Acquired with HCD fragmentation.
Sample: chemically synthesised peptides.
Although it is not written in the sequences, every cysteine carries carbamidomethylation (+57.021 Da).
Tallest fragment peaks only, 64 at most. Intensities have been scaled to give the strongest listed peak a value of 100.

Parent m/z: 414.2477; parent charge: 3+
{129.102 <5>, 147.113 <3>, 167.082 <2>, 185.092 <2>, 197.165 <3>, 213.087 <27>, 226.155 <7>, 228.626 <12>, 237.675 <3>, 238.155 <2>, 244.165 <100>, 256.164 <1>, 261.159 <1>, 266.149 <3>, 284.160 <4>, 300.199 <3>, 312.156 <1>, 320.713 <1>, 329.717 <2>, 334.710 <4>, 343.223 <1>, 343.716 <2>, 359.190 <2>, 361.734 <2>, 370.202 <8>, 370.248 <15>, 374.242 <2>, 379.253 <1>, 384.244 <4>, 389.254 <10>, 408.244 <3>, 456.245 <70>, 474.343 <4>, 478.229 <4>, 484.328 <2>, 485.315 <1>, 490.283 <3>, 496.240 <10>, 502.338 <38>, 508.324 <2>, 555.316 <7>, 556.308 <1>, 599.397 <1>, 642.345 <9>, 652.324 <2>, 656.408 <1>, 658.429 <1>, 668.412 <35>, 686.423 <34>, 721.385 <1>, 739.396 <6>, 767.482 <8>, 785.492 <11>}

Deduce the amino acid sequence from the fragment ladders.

Given a precursor m/z of 414.2477 and a charge of 3+, the neutral mass equals 1239.721 Da.

y series, C-terminal end first, starting from the mass of water plus a proton (19.018):
y1 147.113: +128.095 = K
y2 244.165: +97.052 = P
y3 359.190: +115.025 = D
y4 456.245: +97.055 = P
y5 555.316: +99.071 = V
y6 642.345: +87.029 = S
y7 739.396: +97.051 = P
From: last y ion; to: whole peptide (MH+); difference: 501.33 = residues left unassigned

b-ion ladder, read starting at the N-terminus, from a single proton (1.007):
b? 389.254: +388.247 = residues left unassigned
b? 502.338: +113.084 = L/I
b? 599.397: +97.059 = P
b? 686.423: +87.026 = S
b? 785.492: +99.069 = V

That gives [388.247 Da]LPSVPDPK; these steps do not settle the rest. L = Leu or Ile.

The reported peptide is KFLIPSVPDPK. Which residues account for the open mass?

388.247: KFL, 388.247 by calculation
Total: 1239.723 Da calculated, 1239.721 Da from the precursor.

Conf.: very strong, 99%
Fragment annotation: {"244.17": "y(2)", "456.25": "y(4)", "502.34": "b(4)", "668.41": "b(6)-H2O", "686.42": "b(6)", "213.09": "int. PD", "228.63": "y(4)(2+)", "785.49": "b(7)", "496.24": "int. PSVPD", "389.25": "b(3)", "642.35": "y(6)", "767.48": "b(7)-H2O", "370.20": "y(7)(2+)", "226.16": "y(2)-H2O", "555.32": "y(5)", "739.40": "y(7)", "129.10": "y(1)-H2O", "384.24": "b(7)-H2O(2+)", "474.34": "a(4)", "334.71": "b(6)-H2O(2+)", "284.16": "int. PSV", "408.24": "precursor-H2O(3+)", "300.20": "b(5)(2+)", "490.28": "b(9)-H2O(2+)", "147.11": "y(1)", "266.15": "int. PSV-H2O", "343.72": "b(6)(2+)", "167.08": "int. PS-H2O", "484.33": "b(4)-H2O", "185.09": "int. PS", "374.24": "int. FLI", "359.19": "y(3)", "485.32": "b(4)-NH3", "261.16": "int. FL", "312.16": "int. VPD", "721.39": "y(7)-H2O", "658.43": "a(6)", "599.40": "b(5)"}